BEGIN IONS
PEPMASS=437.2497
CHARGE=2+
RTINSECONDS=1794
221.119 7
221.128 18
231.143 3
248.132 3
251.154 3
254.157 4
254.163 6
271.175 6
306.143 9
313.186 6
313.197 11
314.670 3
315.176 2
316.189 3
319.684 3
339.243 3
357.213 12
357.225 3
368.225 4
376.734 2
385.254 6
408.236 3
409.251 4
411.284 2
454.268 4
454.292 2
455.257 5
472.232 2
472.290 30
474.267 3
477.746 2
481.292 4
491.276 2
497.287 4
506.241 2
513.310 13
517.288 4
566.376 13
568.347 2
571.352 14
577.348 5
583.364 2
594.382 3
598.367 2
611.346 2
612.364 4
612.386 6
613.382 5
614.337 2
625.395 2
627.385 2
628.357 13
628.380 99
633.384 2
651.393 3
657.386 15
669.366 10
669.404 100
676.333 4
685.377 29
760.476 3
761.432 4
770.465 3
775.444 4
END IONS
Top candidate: GFGVRPALG
Posterior probability: 99%
Mods: none
Molecular formula: C40H64N12O10
Precursor mass error: -2.3 ppm
Matched intensity: 35%
Source protein: 2-dehydro-3-deoxygluconokinase (CCNA_01563, A0A0H3C7R2)
Location: 115-123
Species: Caulobacter vibrioides
Observed mass: 872.485 Da
Order taken from the database: G1-F2, L8-G9
Interpreted peaks:
internal GVR	313.197
y(4)	357.213
y(5)	513.310
b(5)	517.288
y(6)	612.386
b(6)	614.337
a(7)	657.386
y(7)	669.404
b(7)	685.377

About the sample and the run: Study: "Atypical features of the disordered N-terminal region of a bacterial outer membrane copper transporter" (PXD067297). The sample was prepared from Caulobacter vibrioides NA1000. Experimental condition: strain: NA1000; medium: PYE. Proteins were proteolysed with trypsin. These spectra were measured on timsTOF Pro.